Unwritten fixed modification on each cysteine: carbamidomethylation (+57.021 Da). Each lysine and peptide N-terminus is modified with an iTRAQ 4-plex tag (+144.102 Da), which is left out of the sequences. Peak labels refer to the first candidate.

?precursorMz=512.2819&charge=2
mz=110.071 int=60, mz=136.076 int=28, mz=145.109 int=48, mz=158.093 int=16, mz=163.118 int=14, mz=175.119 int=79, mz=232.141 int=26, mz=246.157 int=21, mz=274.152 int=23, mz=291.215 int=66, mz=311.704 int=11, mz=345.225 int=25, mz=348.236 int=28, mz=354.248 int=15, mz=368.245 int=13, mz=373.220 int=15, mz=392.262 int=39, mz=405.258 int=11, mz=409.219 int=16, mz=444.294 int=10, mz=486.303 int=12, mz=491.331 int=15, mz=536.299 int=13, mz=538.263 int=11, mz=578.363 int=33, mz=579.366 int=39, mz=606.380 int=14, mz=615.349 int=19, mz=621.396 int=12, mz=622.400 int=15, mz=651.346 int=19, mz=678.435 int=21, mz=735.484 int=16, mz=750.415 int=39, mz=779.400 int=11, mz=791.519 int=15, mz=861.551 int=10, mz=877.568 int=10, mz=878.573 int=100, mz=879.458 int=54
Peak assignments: 175.119 = y1 +R; 246.157 = y2 +A; 409.219 = y3 +Y; 538.263 = y4 +E; 651.346 = y5 +I; 750.415 = y6 +V; 274.152 = b1 +E; 373.220 = b2 +V; 486.303 = b3 +I; 615.349 = b4 +E; 158.093 = y1-17; 345.225 = a2; 136.076 = imm Y; 145.109 = intact tag
ID: EVIEYAR [secure, 99%]
Modified residues: only the fixed ones; Theoretical neutral mass: 1022.5518 Da; Mass error: -2.5 ppm; Explained intensity: 36%; Bonds covered: 6 of 6; Protein match: Beta-hexosaminidase subunit alpha (Hexa, P29416); Protein's organism: Mus musculus; Precursor neutral mass: 1022.549 Da

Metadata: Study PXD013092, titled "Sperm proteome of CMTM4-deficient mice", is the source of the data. Organism(s): Mus musculus. Sample conditions: material: sperm; itraq mix: Cmtm4 knockout and wild type. Proteolysis was carried out with trypsin. Instrument of acquisition: Q Exactive.